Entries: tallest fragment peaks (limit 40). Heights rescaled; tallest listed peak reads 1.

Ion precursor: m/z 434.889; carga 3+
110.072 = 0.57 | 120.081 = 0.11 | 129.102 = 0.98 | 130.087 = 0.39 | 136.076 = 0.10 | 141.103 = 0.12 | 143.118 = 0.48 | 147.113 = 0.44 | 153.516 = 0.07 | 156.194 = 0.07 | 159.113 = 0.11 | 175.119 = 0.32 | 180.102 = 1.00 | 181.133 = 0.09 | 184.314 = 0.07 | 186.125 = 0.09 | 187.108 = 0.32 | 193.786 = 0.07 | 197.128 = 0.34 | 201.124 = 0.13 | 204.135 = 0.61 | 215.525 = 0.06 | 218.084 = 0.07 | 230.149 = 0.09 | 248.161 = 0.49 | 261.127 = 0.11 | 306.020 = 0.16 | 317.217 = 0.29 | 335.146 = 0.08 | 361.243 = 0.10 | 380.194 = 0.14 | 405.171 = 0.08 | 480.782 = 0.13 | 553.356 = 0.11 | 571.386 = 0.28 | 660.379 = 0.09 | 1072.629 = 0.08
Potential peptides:
  LM(+15.99)EVM(+15.99)NHVLGK 0.99
Molecular formula: C55H95N15O17S2 | Cleavages seen: 4 of 10 | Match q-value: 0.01 | Source protein: Villin-1 (VIL1, P09327) | Residues: 222-232 | Organism: Homo sapiens | Order not fixed by the main ion series: L1-M2, E3-V8
Fragment matches: 110.072 (imm. H), 129.102 (y1-H2O), 130.087 (y1-NH3), 147.113 (y1), 159.113 (y3++), 186.125 (y2-H2O), 187.108 (y2-NH3), 197.128 (b2-CH4SO), 204.135 (y2), 261.127 (b2), 317.217 (y3)

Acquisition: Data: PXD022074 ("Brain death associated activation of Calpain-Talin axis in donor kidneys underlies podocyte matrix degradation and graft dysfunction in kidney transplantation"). Material from Homo sapiens was analysed. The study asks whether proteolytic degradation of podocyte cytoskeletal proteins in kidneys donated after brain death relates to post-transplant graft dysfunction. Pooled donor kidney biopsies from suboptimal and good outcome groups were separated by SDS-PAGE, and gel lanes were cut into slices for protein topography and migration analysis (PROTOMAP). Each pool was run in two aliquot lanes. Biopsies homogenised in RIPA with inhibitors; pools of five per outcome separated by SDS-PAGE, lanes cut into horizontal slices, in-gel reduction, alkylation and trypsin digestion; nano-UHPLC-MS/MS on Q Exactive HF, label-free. Sample details: run type: fraction series; material: kidney cortex biopsy, pooled; fraction: gel slice 08. The digest was prepared with trypsin. Spectrometer: Q Exactive HF.